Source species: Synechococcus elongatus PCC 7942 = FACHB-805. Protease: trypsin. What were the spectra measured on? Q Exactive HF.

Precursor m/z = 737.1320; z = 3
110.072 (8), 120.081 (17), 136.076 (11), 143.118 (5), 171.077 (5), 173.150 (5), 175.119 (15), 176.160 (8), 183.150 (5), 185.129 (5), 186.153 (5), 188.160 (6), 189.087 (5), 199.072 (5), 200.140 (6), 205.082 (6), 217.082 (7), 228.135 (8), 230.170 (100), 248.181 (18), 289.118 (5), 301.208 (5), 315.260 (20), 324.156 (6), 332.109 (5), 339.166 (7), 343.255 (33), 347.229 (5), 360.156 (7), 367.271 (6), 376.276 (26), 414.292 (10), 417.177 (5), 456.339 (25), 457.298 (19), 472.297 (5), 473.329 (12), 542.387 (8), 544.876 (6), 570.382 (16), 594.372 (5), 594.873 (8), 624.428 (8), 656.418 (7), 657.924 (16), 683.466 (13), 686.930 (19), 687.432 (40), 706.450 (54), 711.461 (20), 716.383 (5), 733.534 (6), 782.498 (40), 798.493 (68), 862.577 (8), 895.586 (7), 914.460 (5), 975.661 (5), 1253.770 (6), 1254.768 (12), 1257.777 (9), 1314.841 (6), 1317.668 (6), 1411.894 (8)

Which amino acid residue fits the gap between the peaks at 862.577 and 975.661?
The step is 113.084; leucine or isoleucine (L/I) has residue mass 113.084 and matches it.

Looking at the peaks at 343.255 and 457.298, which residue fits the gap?
It works out to 114.043, which fits asparagine (N) (residue mass 114.043).

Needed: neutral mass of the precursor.
A neutral mass of 2208.374 Da follows from (m/z − 1.00728) × 3.

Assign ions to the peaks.
230.170,tag ion
315.260,a1+
324.156,internal PPE
343.255,b1+
367.271,y2++
376.276,y1+
457.298,b2+
542.387,a3+
544.876,y5++
570.382,b3+
657.924,y7++
683.466,b4+
706.450,y8++
733.534,y2+
798.493,b5+
862.577,y3+
975.661,y4+
1314.841,y7+
1411.894,y8+

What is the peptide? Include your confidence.
[TMT6plex]-INLLDPPELIEK[TMT6plex]K[TMT6plex], probability 99%